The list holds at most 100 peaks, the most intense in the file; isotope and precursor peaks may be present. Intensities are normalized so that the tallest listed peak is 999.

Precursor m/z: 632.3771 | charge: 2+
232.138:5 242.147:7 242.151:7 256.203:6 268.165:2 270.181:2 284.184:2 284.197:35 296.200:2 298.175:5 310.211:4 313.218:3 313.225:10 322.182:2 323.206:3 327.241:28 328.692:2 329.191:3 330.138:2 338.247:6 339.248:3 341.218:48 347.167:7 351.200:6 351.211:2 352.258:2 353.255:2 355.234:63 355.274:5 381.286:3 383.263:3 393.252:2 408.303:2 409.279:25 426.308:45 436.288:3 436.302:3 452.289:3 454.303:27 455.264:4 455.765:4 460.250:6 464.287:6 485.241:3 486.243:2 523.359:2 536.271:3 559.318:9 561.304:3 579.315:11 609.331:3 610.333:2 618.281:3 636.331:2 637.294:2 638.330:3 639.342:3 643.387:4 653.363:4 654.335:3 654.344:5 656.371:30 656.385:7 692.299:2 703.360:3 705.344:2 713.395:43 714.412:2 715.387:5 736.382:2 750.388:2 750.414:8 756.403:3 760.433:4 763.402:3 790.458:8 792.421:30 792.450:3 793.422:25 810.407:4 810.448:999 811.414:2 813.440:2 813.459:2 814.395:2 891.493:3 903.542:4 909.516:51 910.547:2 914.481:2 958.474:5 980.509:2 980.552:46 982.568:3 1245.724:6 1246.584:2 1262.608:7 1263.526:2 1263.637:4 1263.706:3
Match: LGIAVPGPVIDGR
Probability correct: 0.90
Molecular formula: C57H98N16O16
Intensity explained: 83%
Backbone bonds with an ion: 9 of 12
Measured neutral mass: 1262.740 Da
Annotation: y_8 (810.448); b_4 (355.234); y_9 (909.516); internal GIAV (341.218); y_10 (980.552); a_5 (426.308); y_7 (713.395); b_3 (284.197); y_6 (656.371); a_4 (327.241); b_5 (454.303); internal PGPVID (579.315); y_5 (559.318); y_3 (347.167); internal GIA (242.151); a_3 (256.203); y_4 (460.250); internal VPGP (351.200); internal PGPVI (464.287); y_2 (232.138); y_9++ (455.264); y_9++ 13C (455.765); internal PVI (310.211); y_6-NH3 (639.342); b_5-H2O (436.288); internal AVP (268.165); y_3-NH3 (330.138); y_6++ (328.692)

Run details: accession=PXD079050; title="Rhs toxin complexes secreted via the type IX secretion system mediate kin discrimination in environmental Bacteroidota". The sample was taken from Chryseobacterium nematophagum. Conditions of this sample: material: culture supernatant (secreted proteins); time: overnight culture; extract: TCA precipitation. Enzyme: trypsin. Which instrument? timsTOF HT.